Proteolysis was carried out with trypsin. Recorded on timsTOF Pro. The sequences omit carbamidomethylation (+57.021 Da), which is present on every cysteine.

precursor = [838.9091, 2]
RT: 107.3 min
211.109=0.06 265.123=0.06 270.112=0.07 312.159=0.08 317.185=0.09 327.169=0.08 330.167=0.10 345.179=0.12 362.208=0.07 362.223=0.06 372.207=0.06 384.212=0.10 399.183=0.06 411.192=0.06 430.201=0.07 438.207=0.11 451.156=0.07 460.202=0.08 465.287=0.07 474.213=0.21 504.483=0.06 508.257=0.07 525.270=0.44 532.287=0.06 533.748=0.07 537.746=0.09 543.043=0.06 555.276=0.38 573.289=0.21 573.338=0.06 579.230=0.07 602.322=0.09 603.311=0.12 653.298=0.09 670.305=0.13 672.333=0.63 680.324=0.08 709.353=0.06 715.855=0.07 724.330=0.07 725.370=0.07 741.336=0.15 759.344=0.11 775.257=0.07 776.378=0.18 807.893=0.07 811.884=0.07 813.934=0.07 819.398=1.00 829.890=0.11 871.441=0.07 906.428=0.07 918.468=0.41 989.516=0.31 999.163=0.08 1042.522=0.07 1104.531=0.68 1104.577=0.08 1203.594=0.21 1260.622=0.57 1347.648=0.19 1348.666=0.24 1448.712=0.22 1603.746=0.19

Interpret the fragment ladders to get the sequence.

From precursor m/z 838.9091 and charge 2+, the neutral mass comes to 1675.804 Da.

y series, reading in from the C-terminus, initial value water plus a proton (19.018):
y ion 362.208: +343.190 = a gap of unknown composition
y ion 525.270: +163.062 = Y
y ion 672.333: +147.063 = F
y ion 819.398: +147.065 = F
y ion 918.468: +99.070 = V
y ion 989.516: +71.048 = A
y ion 1104.531: +115.015 = D
y ion 1203.594: +99.063 = V
y ion 1260.622: +57.028 = G
y ion 1347.648: +87.026 = S
y ion 1448.712: +101.064 = T
Step from the last y ion to MH+: 228.10 = tentatively D + L/I, or E + V, or M + P, or N + N, order unknown

b-ion ladder, read starting at the N-terminus, from a single proton (1.007):
b ion 330.167: +329.160 = a gap of unknown composition
b ion 474.213: +144.046 = tentatively G + S, order unknown
b ion 573.289: +99.076 = V
b ion 759.344: +186.055 = tentatively A + D, or E + G, order unknown

Result: <228.10>TSGVDAVFFY<343.190>, incomplete where a mass is shown.

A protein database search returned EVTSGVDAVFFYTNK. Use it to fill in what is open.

228.10: EV, 228.111 by calculation
343.190: TNK, 343.186 by calculation
Whole peptide: calculated 1675.809 Da, measured 1675.804.

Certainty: near certain
Fragment ions: [(211.109, "b2-H2O"), (312.159, "b3-H2O"), (330.167, "b3"), (345.179, "y3-NH3"), (362.208, "y3"), (399.183, "b4-H2O"), (474.213, "b5"), (525.270, "y4"), (555.276, "b6-H2O"), (573.289, "b6"), (670.305, "b7-H2O"), (672.333, "y5"), (715.855, "y13-H2O(2+)"), (741.336, "b8-H2O"), (759.344, "b8"), (819.398, "y6"), (918.468, "y7"), (989.516, "y8"), (1104.531, "y9"), (1203.594, "y10"), (1260.622, "y11"), (1347.648, "y12"), (1448.712, "y13")]